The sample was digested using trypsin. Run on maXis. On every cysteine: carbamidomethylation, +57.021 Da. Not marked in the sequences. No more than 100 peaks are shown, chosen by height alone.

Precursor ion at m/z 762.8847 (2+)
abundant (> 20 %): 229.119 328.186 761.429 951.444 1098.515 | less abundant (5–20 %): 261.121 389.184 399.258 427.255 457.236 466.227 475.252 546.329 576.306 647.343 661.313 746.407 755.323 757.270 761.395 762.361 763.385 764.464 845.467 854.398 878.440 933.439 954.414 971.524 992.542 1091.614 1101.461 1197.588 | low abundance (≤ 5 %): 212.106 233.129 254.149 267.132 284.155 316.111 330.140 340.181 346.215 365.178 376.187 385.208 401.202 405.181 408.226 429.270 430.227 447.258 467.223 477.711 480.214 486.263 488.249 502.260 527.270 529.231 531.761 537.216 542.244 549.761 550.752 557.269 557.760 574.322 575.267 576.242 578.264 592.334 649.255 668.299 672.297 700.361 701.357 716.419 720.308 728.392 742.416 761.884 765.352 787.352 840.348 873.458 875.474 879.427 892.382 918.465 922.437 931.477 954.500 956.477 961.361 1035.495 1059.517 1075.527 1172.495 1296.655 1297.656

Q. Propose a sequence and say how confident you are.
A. VEVVFPVSSDSMTK, almost certain, 99%

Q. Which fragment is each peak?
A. b2 at 229.119; b3 at 328.186; internal VVF at 346.215; a4 at 399.258; b4 at 427.255; y4 at 466.227; y9-H2O^2+ at 467.223; internal EVVF at 475.252; a5 at 546.329; y10^2+ at 549.761; b5 at 574.322; y6 at 668.299; y7 at 755.323; y8 at 854.398; y9-H2O at 933.439; y9 at 951.444; b10 at 1059.517; y10 at 1098.515; y11 at 1197.588; y12 at 1296.655; y12 isotope at 1297.656

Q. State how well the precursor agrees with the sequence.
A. Taking 762.8843 as the calculated m/z, the error equals +0.5 ppm.

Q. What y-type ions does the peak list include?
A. y4, y6, y7, y8, y9, y10, y11 and y12.

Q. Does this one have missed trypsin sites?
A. The peptide contains none.

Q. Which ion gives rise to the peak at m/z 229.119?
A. Ion: b2. m/z: 229.119. Corresponds to the first 2 residues (VE), charge 1+.